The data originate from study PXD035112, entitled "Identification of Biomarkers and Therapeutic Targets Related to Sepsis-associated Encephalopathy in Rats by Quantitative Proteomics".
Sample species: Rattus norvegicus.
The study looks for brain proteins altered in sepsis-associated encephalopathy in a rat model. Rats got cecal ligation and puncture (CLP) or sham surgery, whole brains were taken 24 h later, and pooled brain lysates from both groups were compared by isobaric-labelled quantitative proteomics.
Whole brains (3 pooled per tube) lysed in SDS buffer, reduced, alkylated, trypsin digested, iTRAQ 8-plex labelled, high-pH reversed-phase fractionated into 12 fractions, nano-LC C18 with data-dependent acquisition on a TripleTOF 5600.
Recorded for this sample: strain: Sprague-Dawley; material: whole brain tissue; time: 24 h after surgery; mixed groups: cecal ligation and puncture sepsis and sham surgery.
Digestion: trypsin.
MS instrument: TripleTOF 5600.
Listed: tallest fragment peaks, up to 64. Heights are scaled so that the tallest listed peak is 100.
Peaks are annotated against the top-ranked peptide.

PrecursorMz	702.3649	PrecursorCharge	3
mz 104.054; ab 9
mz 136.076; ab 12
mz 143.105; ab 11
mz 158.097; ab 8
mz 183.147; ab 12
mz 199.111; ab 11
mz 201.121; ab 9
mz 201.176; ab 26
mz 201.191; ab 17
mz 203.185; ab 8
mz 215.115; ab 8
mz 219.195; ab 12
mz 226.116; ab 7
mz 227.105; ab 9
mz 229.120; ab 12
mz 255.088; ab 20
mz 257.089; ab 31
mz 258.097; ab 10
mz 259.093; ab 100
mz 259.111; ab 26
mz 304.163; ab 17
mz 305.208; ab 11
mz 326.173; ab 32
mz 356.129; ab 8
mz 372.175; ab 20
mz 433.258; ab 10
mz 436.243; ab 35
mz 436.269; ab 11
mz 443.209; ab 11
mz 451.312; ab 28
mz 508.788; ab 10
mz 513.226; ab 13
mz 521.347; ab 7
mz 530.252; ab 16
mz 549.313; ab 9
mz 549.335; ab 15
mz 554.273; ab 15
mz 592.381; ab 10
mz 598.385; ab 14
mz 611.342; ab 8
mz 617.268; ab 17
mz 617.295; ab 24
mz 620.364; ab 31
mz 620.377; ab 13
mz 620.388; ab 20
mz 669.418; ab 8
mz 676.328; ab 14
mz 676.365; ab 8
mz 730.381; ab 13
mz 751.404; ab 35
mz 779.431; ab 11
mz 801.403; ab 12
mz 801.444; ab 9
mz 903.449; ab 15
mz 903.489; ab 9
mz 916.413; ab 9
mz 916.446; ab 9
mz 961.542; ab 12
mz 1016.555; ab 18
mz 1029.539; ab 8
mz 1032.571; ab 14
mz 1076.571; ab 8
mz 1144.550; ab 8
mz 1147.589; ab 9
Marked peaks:
- y2 +ER, 304.16
- y4 +PE, 530.25
- y5 +S, 617.30
- y6 +L, 730.38
- y7 +A, 801.40
- y8 +D, 916.45
- y9 +L, 1029.54
- y10 +D, 1144.55
- b2 +(itraq8)-ML, 549.34
- b3 +A, 620.38
- b4 +M, 751.40
- b6 +PL, 961.54
- b7 +D, 1076.57
- y4-NH3, 513.23
- a2, 521.35
- a3, 592.38
- internal PLD, 326.17
- immonium M, 104.05
Proposed peptide: (itraq8)-MLAMPLDLDALSPEER
Confidence: 0.99
Modifications: an iTRAQ 8-plex tag on the N-terminus; Molecular formula: C84[13C]7H153N22[15N]O29S2; Calculated monoisotopic mass: 2104.0851 Da; Error: -5.8 ppm; Matched intensity: 26%; Bonds covered: 11 of 15; Source protein: Mitochondrial ribosomal protein L55 (Predicted), isoform CRA_a (Mrpl55, A6HEY4); Protein positions: 80-95; Protein's organism: Rattus norvegicus; Order not fixed by the main ion series: M1-L2, P5-L6, P13-E14, E15-R16